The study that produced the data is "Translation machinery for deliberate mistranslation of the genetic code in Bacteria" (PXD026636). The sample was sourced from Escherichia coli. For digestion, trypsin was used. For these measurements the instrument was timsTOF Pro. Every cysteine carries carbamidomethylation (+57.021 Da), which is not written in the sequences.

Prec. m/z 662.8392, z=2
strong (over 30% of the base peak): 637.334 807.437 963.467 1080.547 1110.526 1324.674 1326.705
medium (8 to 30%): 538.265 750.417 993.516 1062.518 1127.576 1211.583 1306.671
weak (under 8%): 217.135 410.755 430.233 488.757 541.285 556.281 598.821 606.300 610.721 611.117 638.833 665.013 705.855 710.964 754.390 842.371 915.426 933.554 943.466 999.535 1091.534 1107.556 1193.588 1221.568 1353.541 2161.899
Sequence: LMSWGLVDTFR
Estimated confidence: 0.99
Modifications: none; Elemental formula: C61H93N15O16S; Calculated monoisotopic mass: 1323.6645 Da; Matched intensity: 54%; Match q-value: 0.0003; Protein match: Exodeoxyribonuclease III (xthA, P09030); Organism: Escherichia coli; Precursor neutral mass: 1323.664 Da
Interpreted peaks: 217.135 is a2; 538.265 is y4; 606.300 is y10++; 637.334 is y5; 750.417 is y6; 807.437 is y7; 993.516 is y8; 1080.547 is y9; 1193.588 is y10-H2O; 1211.583 is y10; 1324.674 is prec